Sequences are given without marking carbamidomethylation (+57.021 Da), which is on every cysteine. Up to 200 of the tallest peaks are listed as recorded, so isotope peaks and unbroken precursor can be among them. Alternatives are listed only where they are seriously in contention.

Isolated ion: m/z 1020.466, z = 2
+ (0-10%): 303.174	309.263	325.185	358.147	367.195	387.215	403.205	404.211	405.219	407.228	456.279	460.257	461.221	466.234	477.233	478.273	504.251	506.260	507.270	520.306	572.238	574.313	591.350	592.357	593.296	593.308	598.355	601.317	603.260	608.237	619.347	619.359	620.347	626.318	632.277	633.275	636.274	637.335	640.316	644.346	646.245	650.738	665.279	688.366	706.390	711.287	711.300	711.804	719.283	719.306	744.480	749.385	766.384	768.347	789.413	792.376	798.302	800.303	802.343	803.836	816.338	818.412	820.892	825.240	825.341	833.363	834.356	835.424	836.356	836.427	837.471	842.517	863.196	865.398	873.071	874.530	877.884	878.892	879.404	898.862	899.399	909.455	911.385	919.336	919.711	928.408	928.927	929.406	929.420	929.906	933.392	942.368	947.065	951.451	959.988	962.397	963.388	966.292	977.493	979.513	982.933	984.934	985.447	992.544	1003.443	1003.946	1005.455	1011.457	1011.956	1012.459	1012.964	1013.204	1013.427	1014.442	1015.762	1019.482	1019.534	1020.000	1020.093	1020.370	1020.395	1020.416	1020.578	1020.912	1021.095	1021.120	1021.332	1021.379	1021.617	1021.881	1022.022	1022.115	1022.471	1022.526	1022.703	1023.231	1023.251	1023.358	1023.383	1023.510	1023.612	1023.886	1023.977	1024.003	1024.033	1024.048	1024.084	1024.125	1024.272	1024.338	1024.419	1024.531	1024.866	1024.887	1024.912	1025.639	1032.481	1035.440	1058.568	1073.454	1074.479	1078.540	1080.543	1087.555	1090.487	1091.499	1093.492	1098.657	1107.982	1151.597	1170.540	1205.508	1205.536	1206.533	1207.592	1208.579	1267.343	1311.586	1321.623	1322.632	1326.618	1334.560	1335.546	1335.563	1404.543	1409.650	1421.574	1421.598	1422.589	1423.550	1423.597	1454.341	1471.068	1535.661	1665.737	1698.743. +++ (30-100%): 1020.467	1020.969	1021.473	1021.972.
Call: AITGYLSEDKENSNDNNR [0.99]
Calculated mass: 2038.9192 Da | Cleavages seen: 13 of 17 | From protein: Urease (EDS130_LOCUS11544, A0A814BWJ3) | Protein positions: 629-646 | Observed mass: 2038.917 Da
Peak annotations:
1020.97 → precursor^2+ iso1
1020.47 → precursor^2+
1012.46 → precursor-NH3^2+ iso1
1011.96 → precursor-NH3^2+
403.21 → y3
928.41 → y16^2+
962.40 → y8
1421.60 → y12
506.26 → b5
719.31 → y6
1012.96 → precursor-NH3^2+ iso2
1422.59 → y12 iso1
833.36 → y7
1423.60 → y12 iso2
603.26 → y10^2+
1011.46 → precursor-H2O^2+
632.28 → y5
984.93 → y17^2+
835.42 → b8
877.88 → y15^2+
325.19 → b4-H2O
1091.50 → y9 iso1
591.35 → a6
619.35 → b6
711.30 → y12^2+
688.37 → b7-H2O
1090.49 → y9
1321.62 → b12
1404.54 → y12-NH3
1334.56 → y11
1322.63 → b12 iso1
1073.45 → y9-NH3
1335.56 → y11 iso1
1205.51 → y10
711.80 → y12^2+ iso1
706.39 → b7
1078.54 → b10
816.34 → y7-NH3
1207.59 → b11

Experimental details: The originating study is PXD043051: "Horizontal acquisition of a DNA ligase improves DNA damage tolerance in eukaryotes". Taxon: Adineta vaga. Sample details: material: whole animal soluble protein extract. Protein cleavage by trypsin. Instrument of acquisition: timsTOF Pro.